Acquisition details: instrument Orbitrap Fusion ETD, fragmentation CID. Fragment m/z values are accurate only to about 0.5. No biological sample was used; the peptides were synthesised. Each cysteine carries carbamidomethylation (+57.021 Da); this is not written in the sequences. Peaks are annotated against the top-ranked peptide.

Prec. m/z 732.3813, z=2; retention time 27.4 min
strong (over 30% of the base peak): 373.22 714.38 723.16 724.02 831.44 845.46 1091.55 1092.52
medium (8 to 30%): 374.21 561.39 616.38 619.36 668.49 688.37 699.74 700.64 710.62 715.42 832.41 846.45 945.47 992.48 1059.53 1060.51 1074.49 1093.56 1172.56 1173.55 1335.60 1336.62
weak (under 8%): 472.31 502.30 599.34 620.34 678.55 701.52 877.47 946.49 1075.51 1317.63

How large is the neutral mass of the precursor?
In daltons, 1462.748, from (m/z − 1.00728) × 2.

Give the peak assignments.
373.22 y3
374.21 y3 iso1
472.31 y4
502.30 b4-NH3
616.38 b5-NH3
619.36 y5
620.34 y5 iso1
668.49 y11++
723.16 precursor-H2O++
831.44 y7
832.41 y7 iso1
845.46 b7
846.45 b7 iso1
945.47 y8
946.49 y8 iso1
992.48 b8
1059.53 y9
1060.51 y9 iso1
1074.49 b9-NH3
1075.51 b9-NH3 iso1
1091.55 b9
1092.52 b9 iso1
1172.56 y10
1173.55 y10 iso1
1335.60 y11
1336.62 y11 iso1

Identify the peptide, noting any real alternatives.
KYINNPDFVPEK, very high, 99%